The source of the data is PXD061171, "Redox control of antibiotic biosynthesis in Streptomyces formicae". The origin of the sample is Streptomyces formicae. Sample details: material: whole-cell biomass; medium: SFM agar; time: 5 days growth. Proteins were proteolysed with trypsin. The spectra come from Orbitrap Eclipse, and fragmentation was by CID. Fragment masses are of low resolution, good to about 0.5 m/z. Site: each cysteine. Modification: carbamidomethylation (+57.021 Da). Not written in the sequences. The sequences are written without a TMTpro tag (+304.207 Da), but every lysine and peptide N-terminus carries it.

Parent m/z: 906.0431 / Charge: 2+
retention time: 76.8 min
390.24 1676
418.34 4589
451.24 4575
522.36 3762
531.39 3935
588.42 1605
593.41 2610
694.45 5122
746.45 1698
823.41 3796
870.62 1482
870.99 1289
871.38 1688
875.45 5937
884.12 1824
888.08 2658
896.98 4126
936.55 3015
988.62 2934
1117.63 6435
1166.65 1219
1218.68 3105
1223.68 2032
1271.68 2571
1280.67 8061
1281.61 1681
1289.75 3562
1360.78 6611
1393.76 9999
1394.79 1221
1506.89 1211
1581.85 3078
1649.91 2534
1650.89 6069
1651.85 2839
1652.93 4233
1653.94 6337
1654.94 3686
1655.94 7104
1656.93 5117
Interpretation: LLGGTELETAAK (0.99)
PTMs: only the fixed ones | Cleavages seen: 11 of 11
Explained peaks: 451.24 [y1]; 522.36 [y2]; 593.41 [y3]; 694.45 [y4]; 823.41 [y5]; 936.55 [y6]; 1166.65 [y8]; 1223.68 [y9]; 1280.67 [y10]; 1393.76 [y11]; 418.34 [b1]; 531.39 [b2]; 588.42 [b3]; 746.45 [b5]; 875.45 [b6]; 988.62 [b7]; 1117.63 [b8]; 1218.68 [b9]; 1289.75 [b10]; 1360.78 [b11]; 1271.68 [b10-H2O]; 390.24 [a1]; 896.98 [precursor-H2O++]; 1281.61 [y10 iso1]; 1394.79 [y11 iso1]